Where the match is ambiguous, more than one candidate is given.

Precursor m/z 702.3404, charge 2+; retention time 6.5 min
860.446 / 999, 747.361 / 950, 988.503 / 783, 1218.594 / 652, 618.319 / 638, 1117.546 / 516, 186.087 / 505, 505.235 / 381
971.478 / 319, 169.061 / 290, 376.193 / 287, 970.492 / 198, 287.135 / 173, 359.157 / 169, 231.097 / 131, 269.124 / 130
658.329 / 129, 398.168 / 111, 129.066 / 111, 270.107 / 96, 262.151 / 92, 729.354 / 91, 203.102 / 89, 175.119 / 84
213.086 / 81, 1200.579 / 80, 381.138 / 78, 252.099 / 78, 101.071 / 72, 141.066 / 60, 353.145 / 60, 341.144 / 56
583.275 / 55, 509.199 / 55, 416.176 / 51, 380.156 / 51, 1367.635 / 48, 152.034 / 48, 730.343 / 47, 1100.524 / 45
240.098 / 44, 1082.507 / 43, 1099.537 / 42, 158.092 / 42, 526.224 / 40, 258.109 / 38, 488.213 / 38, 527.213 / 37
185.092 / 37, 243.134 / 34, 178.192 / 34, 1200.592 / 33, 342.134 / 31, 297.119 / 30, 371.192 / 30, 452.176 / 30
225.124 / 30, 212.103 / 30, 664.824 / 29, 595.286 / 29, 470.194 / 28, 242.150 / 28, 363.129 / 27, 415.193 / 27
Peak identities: 175.119 [y1+], 262.151 [y2+], 376.193 [y3+], 505.235 [y4+], 618.319 [y5+], 747.361 [y6+], 860.446 [y7+], 988.503 [y8+], 1117.546 [y9+], 1218.594 [y10+], 186.087 [b2+], 287.135 [b3+], 416.176 [b4+], 488.213 [y4-NH3+], 729.354 [y6-H2O+], 970.492 [y8-H2O+], 971.478 [y8-NH3+], 1099.537 [y9-H2O+], 1100.524 [y9-NH3+], 1200.579 [y10-H2O+], 664.824 [y11-H2O++], 169.061 [b2-NH3+], 269.124 [b3-H2O+], 270.107 [b3-NH3+], 398.168 [b4-H2O+], 526.224 [b5-H2O+], 527.213 [b5-NH3+], 158.092 [a2+], 203.102 [internal TE-CO], 213.086 [internal TE-H2O], 225.124 [internal LE-H2O], 231.097 [internal TE], 240.098 [internal EQ-H2O], 242.150 [internal QL], 243.134 [internal LE], 258.109 [internal EQ], 341.144 [internal QTE-H2O], 359.157 [internal QTE], 371.192 [internal EQL], 101.071 [immonium Q]
Suggested sequence: GQTEQLELENSR - high, 99%
Mods: none
Precursor mass error: -1.8 ppm
Bonds covered: 10 of 11
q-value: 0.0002
Order not fixed by the main ion series: G1-Q2

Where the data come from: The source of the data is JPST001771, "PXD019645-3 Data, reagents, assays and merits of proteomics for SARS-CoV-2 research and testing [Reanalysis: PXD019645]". Sample details: material: cells. Digestion enzyme: trypsin. Instrument: Orbitrap Fusion Lumos.